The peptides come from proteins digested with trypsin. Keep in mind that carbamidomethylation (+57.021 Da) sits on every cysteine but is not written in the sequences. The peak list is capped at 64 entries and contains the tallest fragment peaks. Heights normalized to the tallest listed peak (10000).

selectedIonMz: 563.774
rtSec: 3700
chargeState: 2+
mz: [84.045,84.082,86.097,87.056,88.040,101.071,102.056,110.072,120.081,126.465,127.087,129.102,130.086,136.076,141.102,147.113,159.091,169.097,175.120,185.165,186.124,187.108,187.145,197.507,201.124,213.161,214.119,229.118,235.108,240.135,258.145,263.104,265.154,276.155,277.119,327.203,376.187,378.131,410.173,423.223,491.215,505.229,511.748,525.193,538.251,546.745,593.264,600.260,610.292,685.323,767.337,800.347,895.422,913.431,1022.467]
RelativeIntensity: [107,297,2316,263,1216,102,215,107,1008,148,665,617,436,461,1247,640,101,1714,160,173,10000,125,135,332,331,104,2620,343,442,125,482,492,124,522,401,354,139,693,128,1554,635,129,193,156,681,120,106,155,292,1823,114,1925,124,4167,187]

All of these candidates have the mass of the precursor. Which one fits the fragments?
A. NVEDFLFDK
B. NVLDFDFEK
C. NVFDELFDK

NVLDFDFEK, choice B. In terms of matched b and y ions, the counts are 3 for A, 9 for B and 3 for C.

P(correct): 0.99
Fragment annotation: imm E-H2O (84.045); imm K-NH3 (84.082); imm L/I (86.097); a1 (87.056); imm D (88.040); imm E (102.056); imm F (120.081); y1-H2O (129.102); y1-NH3 (130.086); y1 (147.113); int VL-CO (185.165); a2 (186.124); int LD-CO (201.124); int VL (213.161); b2 (214.119); int LD (229.118); int DF-CO (235.108); y2-H2O (258.145); int DF (263.104); y2 (276.155); int FE (277.119); b3 (327.203); int LDF (376.187); int DFD (378.131); int FDF (410.173); y3 (423.223); int LDFD (491.215); y4 (538.251); y5 (685.323); y6 (800.347); y7-H2O (895.422); y7 (913.431)